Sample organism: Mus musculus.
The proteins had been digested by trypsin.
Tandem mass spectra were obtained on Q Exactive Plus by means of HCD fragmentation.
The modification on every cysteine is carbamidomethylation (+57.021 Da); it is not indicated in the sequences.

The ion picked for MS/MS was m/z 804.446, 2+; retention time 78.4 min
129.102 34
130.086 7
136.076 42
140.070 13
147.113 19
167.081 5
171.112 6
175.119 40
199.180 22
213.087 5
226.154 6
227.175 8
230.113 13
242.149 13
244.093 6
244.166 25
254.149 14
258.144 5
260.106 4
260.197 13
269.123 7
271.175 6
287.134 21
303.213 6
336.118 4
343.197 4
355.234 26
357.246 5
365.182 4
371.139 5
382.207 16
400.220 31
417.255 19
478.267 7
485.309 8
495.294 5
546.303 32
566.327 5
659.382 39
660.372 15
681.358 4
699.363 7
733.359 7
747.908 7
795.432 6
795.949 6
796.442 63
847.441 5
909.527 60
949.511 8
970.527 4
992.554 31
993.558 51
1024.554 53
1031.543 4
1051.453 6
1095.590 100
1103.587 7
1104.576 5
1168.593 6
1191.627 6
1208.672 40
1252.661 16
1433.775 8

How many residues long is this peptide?
14 amino acid residues.

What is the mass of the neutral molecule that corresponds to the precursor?
1606.877 Da, calculated as (m/z − 1.00728) × 2.

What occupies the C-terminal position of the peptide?
Arginine [R].

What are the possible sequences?
LGTQLADLHLENKR (confident, 99%)

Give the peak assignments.
171.112: b2, 175.119: y1, 230.113: int TQ, 242.149: int QL, 244.093: int EN, 244.166: a3, 254.149: b3-18, 269.123: int GTQ-18, 287.134: int GTQ, 303.213: y2, 343.197: int TQL, 382.207: b4-18, 400.220: b4, 417.255: y3, 495.294: b5-18, 546.303: y4, 566.327: b6-18, 659.382: y5, 681.358: b7-18, 699.363: b7, 747.908: y13^2, 795.432: precursor-18^2, 796.442: y6, 909.527: y7, 949.511: b9, 1024.554: y8, 1095.590: y9, 1191.627: b11, 1208.672: y10, 1433.775: b13
Probable second peptide in the scan: TGVLAHLEEERDLK [z=2] - 147.113: y1, 258.144: b3, 260.197: y2, 660.372: y5, 1031.543: y8, 1168.593: y9